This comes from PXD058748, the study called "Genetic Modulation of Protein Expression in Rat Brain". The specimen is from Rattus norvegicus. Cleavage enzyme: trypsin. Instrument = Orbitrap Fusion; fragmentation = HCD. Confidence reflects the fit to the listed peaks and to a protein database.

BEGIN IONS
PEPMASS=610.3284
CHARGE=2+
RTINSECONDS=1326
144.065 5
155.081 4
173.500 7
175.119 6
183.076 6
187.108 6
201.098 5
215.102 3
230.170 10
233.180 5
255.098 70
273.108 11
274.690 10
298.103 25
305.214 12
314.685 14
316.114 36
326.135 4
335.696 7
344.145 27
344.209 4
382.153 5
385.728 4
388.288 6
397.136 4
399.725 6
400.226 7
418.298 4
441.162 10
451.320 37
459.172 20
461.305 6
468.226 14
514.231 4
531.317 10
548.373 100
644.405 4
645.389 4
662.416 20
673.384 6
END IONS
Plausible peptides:
* (+42.01)-TEADVNPK(+304.21), 0.99
Modified residues: acetylation on the N-terminus and a TMTpro tag on K8
Elemental formula: C46[13C]7H87N11[15N]2O19
Error: +0.5 ppm
Explained intensity: 72%
Residues whose order the peaks leave open: none
Identified fragments: 144.065 is b1; 187.108 is internal DV-CO; 215.102 is internal DV; 255.098 is b2-H2O; 273.108 is b2; 298.103 is internal EAD-H2O; 305.214 is cleaved tag; 316.114 is internal EAD; 326.135 is b3-H2O; 344.145 is b3; 441.162 is b4-H2O; 451.320 is y1; 459.172 is b4; 548.373 is y2; 644.405 is y3-H2O; 645.389 is y3-NH3; 662.416 is y3